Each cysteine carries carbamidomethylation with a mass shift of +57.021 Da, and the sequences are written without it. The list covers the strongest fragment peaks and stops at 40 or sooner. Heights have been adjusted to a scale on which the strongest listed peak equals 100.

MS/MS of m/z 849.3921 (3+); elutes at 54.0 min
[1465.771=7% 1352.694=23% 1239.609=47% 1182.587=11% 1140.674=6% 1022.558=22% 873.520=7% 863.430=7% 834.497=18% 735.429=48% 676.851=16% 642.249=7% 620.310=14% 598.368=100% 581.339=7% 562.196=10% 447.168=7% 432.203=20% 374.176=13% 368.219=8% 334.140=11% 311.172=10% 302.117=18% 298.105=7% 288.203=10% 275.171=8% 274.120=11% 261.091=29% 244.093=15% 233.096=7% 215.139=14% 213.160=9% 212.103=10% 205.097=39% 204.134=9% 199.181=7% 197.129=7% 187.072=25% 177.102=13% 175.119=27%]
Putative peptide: FGEGEDWMEILGCGMVHPNVLR (99%)
Formula: C111H168N30O33S3
Calculated monoisotopic mass: 2545.1552 Da
Precursor error: -0.3 ppm
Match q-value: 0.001
Precursor neutral mass: 2545.154 Da
Peak assignments: 598.368 [y5] | 735.429 [y6] | 1239.609 [y11] | 205.097 [b2] | 261.091 [int. ME] | 175.119 [y1] | 187.072 [int. GE] | 1352.694 [y12] | 1022.558 [y9] | 834.497 [y7] | 676.851 [y12²⁺] | 244.093 [int. GEG] | 620.310 [y11²⁺] | 177.102 [a2] | 374.176 [int. MEI] | 334.140 [b3] | 1182.587 [y10] | 212.103 [int. PN] | 311.172 [int. PNV] | 288.203 [y2] | 562.196 [int. EDWM] | 213.160 [int. VL] | 368.219 [y6²⁺] | 447.168 [int. WME] | 863.430 [y15²⁺] | 233.096 [int. ME-CO] | 581.339 [y5-NH3] | 1465.771 [y13]

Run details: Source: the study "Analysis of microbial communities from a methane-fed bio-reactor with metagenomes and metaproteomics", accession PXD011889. Microbial communities from a methane-fed bioreactor using selenate as the electron acceptor were studied to link community members to methane oxidation and selenate reduction. Metagenomes from biological replicates served as the protein database for metaproteomic detection of expressed proteins. Proteins were subjected to digestion with trypsin. Fragmentation by HCD; spectra measured on Q Exactive Plus.